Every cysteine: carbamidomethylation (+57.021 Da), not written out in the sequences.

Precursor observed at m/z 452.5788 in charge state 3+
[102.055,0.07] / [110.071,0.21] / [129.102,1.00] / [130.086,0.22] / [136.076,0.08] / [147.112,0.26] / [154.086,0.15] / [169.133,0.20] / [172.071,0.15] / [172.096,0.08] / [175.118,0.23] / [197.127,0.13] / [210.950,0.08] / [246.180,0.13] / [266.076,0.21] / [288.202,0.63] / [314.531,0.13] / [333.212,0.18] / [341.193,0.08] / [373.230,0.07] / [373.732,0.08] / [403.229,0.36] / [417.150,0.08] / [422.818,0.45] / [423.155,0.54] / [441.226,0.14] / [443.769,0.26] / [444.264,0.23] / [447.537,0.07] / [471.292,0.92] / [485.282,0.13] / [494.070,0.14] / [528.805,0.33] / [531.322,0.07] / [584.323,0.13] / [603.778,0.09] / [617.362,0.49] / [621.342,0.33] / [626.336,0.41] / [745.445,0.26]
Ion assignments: [(129.102, "y1-18"), (130.086, "y1-17"), (147.112, "y1"), (172.071, "b2"), (246.180, "y2"), (333.212, "y3"), (373.230, "y7^2+"), (471.292, "y9^2+"), (528.805, "y10^2+"), (584.323, "y11-17^2+"), (617.362, "y6"), (621.342, "y12^2+"), (745.445, "y7")]
Possible peptides:
1) NGQDPVKGQVSVK	99%
Elemental formula: C57H98N18O20 | Theoretical neutral mass: 1354.7205 Da | Precursor neutral mass: 1354.715 Da | Stretches of unproven order: P5-V6, G8-V10

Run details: The material is from Homo sapiens. The study asks which proteins released by acute myeloid leukemia blasts, either as soluble secreted factors or in extracellular vesicles such as exosomes, might mediate apoptosis resistance as measured by the Anti-Apoptotic Index. This part holds 10 runs in two series (A and B, five each). Conditions of this sample: clinical group: acute myeloid leukemia; method: Q Exactive LC-MS/MS. Tandem mass spectra were obtained by HCD.